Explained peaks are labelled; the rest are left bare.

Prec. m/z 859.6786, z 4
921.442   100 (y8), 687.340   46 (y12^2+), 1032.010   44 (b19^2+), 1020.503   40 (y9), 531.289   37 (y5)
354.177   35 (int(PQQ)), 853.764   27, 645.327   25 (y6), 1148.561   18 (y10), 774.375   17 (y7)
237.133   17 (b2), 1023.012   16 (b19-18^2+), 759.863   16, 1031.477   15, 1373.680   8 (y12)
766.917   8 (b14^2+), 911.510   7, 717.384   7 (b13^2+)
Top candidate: HVSSEVVFLHQGLVEEQGSPQQVFENPTSAR - 90%
Formula: C150H231N43O50; Precursor mass error: -0.1 ppm; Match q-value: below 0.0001; Protein's organism: Pseudomonas putida

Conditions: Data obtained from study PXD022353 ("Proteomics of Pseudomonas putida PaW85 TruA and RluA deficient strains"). The specimen is from Pseudomonas putida KT2440. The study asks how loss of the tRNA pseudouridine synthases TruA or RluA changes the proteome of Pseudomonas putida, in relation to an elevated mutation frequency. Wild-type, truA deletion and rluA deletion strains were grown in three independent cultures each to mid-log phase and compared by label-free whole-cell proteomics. Recorded for this sample: strain: PaW85 (KT2440 isogenic); material: whole cells; genotype: wild type; medium: M9 glucose + casamino acids; time: mid-log phase. The digest was prepared with trypsin. Data were collected on LTQ Orbitrap XL.